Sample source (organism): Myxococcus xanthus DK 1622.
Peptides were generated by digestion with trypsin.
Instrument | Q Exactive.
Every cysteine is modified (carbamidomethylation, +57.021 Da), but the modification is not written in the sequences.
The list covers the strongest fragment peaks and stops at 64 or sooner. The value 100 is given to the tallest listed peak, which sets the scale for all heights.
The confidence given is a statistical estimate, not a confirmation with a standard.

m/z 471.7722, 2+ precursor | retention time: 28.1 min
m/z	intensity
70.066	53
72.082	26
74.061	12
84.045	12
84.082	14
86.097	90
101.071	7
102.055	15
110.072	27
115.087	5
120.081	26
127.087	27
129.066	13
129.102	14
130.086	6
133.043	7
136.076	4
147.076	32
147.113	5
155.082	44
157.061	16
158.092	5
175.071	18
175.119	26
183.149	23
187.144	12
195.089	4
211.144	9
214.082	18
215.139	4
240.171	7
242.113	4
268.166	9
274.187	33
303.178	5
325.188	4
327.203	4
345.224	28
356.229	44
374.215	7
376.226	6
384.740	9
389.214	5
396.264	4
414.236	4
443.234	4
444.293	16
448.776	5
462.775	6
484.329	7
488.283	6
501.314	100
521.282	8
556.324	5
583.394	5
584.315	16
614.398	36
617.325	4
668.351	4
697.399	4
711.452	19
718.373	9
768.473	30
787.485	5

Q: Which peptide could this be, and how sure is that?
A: SSGPLGVGLR
Certainty: confident, 99%

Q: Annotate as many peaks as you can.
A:
P immonium 70.066
V immonium 72.082
L/I immonium 86.097
int GP-CO 127.087
a(2) 147.076
int GP 155.082
b(2)-H2O 157.061
y(1)-NH3 158.092
b(2) 175.071
y(1) 175.119
int PL-CO 183.149
int PL 211.144
b(3)-H2O 214.082
int SGP 242.113
int GPL 268.166
int GPLG 325.188
int LGVG 327.203
y(3) 345.224
y(7)²⁺ 356.229
y(8)-NH3²⁺ 376.226
y(8)²⁺ 384.740
y(4) 444.293
y(5) 501.314
y(6) 614.398
y(7) 711.452
y(8) 768.473

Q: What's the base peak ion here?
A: Peak at m/z 501.314, assigned y(5): the last 5 residues (GVGLR), charge 1+.